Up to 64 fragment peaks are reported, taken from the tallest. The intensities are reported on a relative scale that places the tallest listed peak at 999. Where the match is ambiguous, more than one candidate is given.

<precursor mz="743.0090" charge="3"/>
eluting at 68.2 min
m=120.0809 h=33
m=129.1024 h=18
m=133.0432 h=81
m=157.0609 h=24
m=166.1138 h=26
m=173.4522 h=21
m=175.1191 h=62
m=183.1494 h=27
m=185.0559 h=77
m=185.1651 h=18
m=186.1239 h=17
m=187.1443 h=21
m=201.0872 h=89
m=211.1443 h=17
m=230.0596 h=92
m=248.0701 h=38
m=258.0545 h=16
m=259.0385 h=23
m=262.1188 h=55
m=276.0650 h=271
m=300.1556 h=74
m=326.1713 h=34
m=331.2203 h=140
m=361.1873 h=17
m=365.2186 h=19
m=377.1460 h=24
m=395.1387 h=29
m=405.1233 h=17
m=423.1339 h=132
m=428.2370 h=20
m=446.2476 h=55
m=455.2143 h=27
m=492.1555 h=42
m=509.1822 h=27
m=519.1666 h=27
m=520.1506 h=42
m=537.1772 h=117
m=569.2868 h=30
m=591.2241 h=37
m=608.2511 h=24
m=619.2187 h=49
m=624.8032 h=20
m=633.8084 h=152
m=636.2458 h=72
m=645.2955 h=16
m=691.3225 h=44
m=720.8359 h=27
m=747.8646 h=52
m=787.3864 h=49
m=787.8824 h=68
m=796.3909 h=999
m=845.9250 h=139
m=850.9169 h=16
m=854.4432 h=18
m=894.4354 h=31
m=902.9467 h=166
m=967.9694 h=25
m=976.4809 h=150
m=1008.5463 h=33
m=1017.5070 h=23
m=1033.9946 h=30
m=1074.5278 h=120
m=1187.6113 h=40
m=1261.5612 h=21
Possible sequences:
* C(+57.02)DFNVPLDEFTNITDDRR (99%)
Chemical formula: C94H143N27O34S | Monoisotopic mass: 2226.0011 Da | Precursor mass error: +1.8 ppm | Matched intensity: 80% | Bonds covered: 12 of 17 | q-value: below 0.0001 | Protein's organism: Sulfurospirillum multivorans | Precursor neutral mass: 2226.005 Da
Marked peaks:
m=120.0809 h=33 (F immonium)
m=129.1024 h=18 (?)
m=133.0432 h=81 (a(1))
m=157.0609 h=24 (?)
m=166.1138 h=26 (y(2)^2)
m=173.4522 h=21 (?)
m=175.1191 h=62 (y(1))
m=183.1494 h=27 (int(PL-28))
m=185.0559 h=77 (?)
m=185.1651 h=18 (?)
m=186.1239 h=17 (?)
m=187.1443 h=21 (?)
m=201.0872 h=89 (?)
m=211.1443 h=17 (int(PL))
m=230.0596 h=92 (?)
m=248.0701 h=38 (a(2))
m=258.0545 h=16 (b(2)-18)
m=259.0385 h=23 (?)
m=262.1188 h=55 (int(FN))
m=276.0650 h=271 (b(2))
m=300.1556 h=74 (?)
m=326.1713 h=34 (int(PLD))
m=331.2203 h=140 (y(2))
m=361.1873 h=17 (int(FNV))
m=365.2186 h=19 (?)
m=377.1460 h=24 (int(DFN))
m=395.1387 h=29 (a(3))
m=405.1233 h=17 (b(3)-18)
m=423.1339 h=132 (b(3))
m=428.2370 h=20 (y(3)-18)
m=446.2476 h=55 (y(3))
m=455.2143 h=27 (int(PLDE))
m=492.1555 h=42 (?)
m=509.1822 h=27 (a(4))
m=519.1666 h=27 (b(4)-18)
m=520.1506 h=42 (b(4)-17)
m=537.1772 h=117 (b(4))
m=569.2868 h=30 (y(9)^2)
m=591.2241 h=37 (?)
m=608.2511 h=24 (a(5))
m=619.2187 h=49 (b(5)-17)
m=624.8032 h=20 (y(10)-18^2)
m=633.8084 h=152 (y(10)^2)
m=636.2458 h=72 (b(5))
m=645.2955 h=16 (y(5)-17)
m=691.3225 h=44 (y(11)^2)
m=720.8359 h=27 (?)
m=747.8646 h=52 (y(12)^2)
m=787.3864 h=49 (y(13)-18^2)
m=787.8824 h=68 (y(13)-17^2)
m=796.3909 h=999 (y(13)^2)
m=845.9250 h=139 (y(14)^2)
m=850.9169 h=16 (?)
m=854.4432 h=18 (?)
m=894.4354 h=31 (y(15)-17^2)
m=902.9467 h=166 (y(15)^2)
m=967.9694 h=25 (y(16)-17^2)
m=976.4809 h=150 (y(16)^2)
m=1008.5463 h=33 (?)
m=1017.5070 h=23 (?)
m=1033.9946 h=30 (y(17)^2)
m=1074.5278 h=120 (?)
m=1187.6113 h=40 (?)
m=1261.5612 h=21 (?)

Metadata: Species listed for the study: Sulfurospirillum multivorans and Sulfurospirillum cavolei NBRC 109482. Recorded for this sample: material: cells; extract: crude extract, short SDS gel cleanup. Cleaved with trypsin. Acquired on Orbitrap Fusion with HCD.